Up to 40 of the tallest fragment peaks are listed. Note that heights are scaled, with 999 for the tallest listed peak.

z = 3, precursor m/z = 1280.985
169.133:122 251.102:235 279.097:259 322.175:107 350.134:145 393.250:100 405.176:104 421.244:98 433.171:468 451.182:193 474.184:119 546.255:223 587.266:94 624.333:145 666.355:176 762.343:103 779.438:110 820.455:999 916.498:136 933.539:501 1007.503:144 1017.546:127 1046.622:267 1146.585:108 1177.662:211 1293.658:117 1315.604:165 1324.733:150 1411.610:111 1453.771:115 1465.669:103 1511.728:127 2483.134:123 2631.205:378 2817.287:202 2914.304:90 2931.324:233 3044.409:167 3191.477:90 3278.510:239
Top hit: (pyro)-QLPVPMMNIVNGGSHSDAPIAFQEFMILPVGATTFK, probable
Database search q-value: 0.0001
Neutral mass: 3839.933 Da
Residues whose order the peaks leave open: Q1-P3, P5-I9, V10-Q23, P29-V30, G31-K36
Annotated peaks:
820.455,y8
933.539,y9
1046.622,y10
1177.662,y11
1324.733,y12
624.333,y6
1007.503,b9
474.184,PMMN internal
1453.771,y13
322.175,b3
405.176,FQE internal
393.250,a4
421.244,b4
587.266,PMMNI internal
Apparently also in the isolation window: DYATISFLNWFLDEQVEEESMFETHINYLTR/3 at m/z 1280.93, with b2 279.097, b3 350.134, b4 451.182, y5 666.355, y6 779.438, y7 916.498, y8 1017.546, y9 1146.585, y10 1293.658, y12 1511.728, y20 2483.134

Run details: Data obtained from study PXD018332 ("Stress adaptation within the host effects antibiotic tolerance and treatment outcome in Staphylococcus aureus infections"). Taxon: Staphylococcus aureus. Insoluble protein fraction digested with trypsin by microwave-assisted digestion (60°C, 30 min), dried, dissolved in 0.1% formic acid; nanoAcquity UPLC coupled to Q Exactive, HCD fragmentation. Conditions of this sample: extract: insoluble protein fraction, trypsin digest. Peptides were generated by digestion with trypsin. The experiment used Q Exactive as its mass spectrometer.